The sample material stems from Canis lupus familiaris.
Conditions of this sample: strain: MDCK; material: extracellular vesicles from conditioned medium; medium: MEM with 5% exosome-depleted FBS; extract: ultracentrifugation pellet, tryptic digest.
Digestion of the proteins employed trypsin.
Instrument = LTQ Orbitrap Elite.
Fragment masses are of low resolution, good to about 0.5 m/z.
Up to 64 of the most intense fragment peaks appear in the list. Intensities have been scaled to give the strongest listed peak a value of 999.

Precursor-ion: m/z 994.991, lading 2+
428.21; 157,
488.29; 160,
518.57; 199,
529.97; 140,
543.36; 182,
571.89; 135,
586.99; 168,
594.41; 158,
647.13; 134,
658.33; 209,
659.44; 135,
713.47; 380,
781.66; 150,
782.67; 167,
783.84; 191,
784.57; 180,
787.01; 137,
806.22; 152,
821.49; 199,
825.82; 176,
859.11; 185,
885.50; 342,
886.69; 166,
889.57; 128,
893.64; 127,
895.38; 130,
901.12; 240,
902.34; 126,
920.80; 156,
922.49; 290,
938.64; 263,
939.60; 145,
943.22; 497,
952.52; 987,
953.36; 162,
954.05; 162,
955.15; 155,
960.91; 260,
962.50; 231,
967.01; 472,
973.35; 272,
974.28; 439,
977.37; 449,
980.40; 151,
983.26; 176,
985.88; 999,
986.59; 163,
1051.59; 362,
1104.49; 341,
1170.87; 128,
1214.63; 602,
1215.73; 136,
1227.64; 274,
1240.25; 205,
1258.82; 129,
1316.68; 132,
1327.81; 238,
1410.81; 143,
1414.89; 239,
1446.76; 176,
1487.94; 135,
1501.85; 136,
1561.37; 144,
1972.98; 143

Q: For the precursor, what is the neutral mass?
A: 1987.967 Da; that is (m/z − 1.00728) times 2.

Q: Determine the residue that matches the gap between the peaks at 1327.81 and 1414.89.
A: A residue mass of 87.03, that of serine (S), matches the observed gap of 87.08.

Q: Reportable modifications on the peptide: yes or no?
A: No, nothing to report.

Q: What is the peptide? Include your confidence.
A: SPSTDSSLYETYGVELIK
Confidence: very strong

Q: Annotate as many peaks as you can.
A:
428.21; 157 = unassigned,
488.29; 160 = b5,
518.57; 199 = unassigned,
529.97; 140 = unassigned,
543.36; 182 = unassigned,
571.89; 135 = unassigned,
586.99; 168 = unassigned,
594.41; 158 = unassigned,
647.13; 134 = unassigned,
658.33; 209 = y6,
659.44; 135 = unassigned,
713.47; 380 = unassigned,
781.66; 150 = unassigned,
782.67; 167 = unassigned,
783.84; 191 = unassigned,
784.57; 180 = unassigned,
787.01; 137 = unassigned,
806.22; 152 = unassigned,
821.49; 199 = y7,
825.82; 176 = unassigned,
859.11; 185 = unassigned,
885.50; 342 = unassigned,
886.69; 166 = unassigned,
889.57; 128 = unassigned,
893.64; 127 = unassigned,
895.38; 130 = unassigned,
901.12; 240 = unassigned,
902.34; 126 = unassigned,
920.80; 156 = unassigned,
922.49; 290 = y8,
938.64; 263 = b9,
939.60; 145 = b9 isotope,
943.22; 497 = unassigned,
952.52; 987 = unassigned,
953.36; 162 = unassigned,
954.05; 162 = unassigned,
955.15; 155 = unassigned,
960.91; 260 = unassigned,
962.50; 231 = unassigned,
967.01; 472 = unassigned,
973.35; 272 = unassigned,
974.28; 439 = unassigned,
977.37; 449 = unassigned,
980.40; 151 = unassigned,
983.26; 176 = unassigned,
985.88; 999 = p-H2O++,
986.59; 163 = unassigned,
1051.59; 362 = y9,
1104.49; 341 = unassigned,
1170.87; 128 = unassigned,
1214.63; 602 = y10,
1215.73; 136 = y10 isotope,
1227.64; 274 = unassigned,
1240.25; 205 = unassigned,
1258.82; 129 = unassigned,
1316.68; 132 = unassigned,
1327.81; 238 = y11,
1410.81; 143 = unassigned,
1414.89; 239 = y12,
1446.76; 176 = unassigned,
1487.94; 135 = unassigned,
1501.85; 136 = y13,
1561.37; 144 = unassigned,
1972.98; 143 = unassigned

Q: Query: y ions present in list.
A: y6, y7, y8, y9, y10, y11, y12 and y13.

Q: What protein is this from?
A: InaD-like protein (PATJ, E2QYC9), residues 353 to 370; number of other genes with the same peptide: 3.

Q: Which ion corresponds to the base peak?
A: At m/z 985.88: p-H2O++, corresponding to the whole peptide after loss of water.